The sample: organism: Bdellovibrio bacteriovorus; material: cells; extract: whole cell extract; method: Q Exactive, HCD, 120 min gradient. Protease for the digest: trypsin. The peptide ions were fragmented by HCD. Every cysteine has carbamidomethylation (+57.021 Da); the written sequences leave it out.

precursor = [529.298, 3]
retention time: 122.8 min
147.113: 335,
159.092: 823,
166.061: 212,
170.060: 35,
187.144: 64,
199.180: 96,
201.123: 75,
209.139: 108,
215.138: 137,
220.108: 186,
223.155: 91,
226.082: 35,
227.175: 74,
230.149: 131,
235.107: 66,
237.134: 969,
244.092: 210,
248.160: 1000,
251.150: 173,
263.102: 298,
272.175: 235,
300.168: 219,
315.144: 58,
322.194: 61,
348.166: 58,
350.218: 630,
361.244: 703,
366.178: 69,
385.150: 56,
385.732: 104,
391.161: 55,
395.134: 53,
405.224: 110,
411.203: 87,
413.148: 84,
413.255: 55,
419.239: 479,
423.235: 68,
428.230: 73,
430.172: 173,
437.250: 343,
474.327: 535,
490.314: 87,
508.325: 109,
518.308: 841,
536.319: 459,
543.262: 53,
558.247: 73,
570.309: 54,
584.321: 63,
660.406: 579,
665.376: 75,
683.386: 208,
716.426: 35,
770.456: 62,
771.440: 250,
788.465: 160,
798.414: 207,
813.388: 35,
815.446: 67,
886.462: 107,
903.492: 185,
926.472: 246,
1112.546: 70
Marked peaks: y1 +K at 147.113; y2 +T at 248.160; y3 +I at 361.244; y4 +I at 474.327; y5 +W at 660.406; y6 +Q at 788.465; y7 +D at 903.492; b2 +VH at 237.134; b3 +I at 350.218; b4 +S at 437.250; b5 +V at 536.319; b6 +F at 683.386; b7 +D at 798.414; b8 +Q at 926.472; b9 +W at 1112.546; y2-H2O at 230.149; y5-NH3++ at 322.194; y6-H2O at 770.456; y6-NH3 at 771.440; y6-H2O++ at 385.732; y7-NH3 at 886.462; b4-H2O at 419.239; b5-H2O at 518.308; b6-H2O at 665.376; a2 at 209.139; a5 at 508.325; int IT-CO at 187.144; int II-CO at 199.180; int IS at 201.123; int IT at 215.138; int HI-CO at 223.155; int II at 227.175; int FD-CO at 235.107; int DQ at 244.092; int HI at 251.150; int FD at 263.102; int WI-CO at 272.175; int WI at 300.168; int QW at 315.144; int FDQ at 391.161; int WII at 413.255; int QWI at 428.230; int DQW at 430.172; immonium W at 159.092
Rank 1: VHISVFDQWIITK (high)
Modifications: none
Molecular formula: C76H116N18O19
Theoretical neutral mass: 1584.8664 Da
Backbone bonds with an ion: 11 of 12
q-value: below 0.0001
Protein's organism: Bdellovibrio bacteriovorus
Precursor neutral mass: 1584.872 Da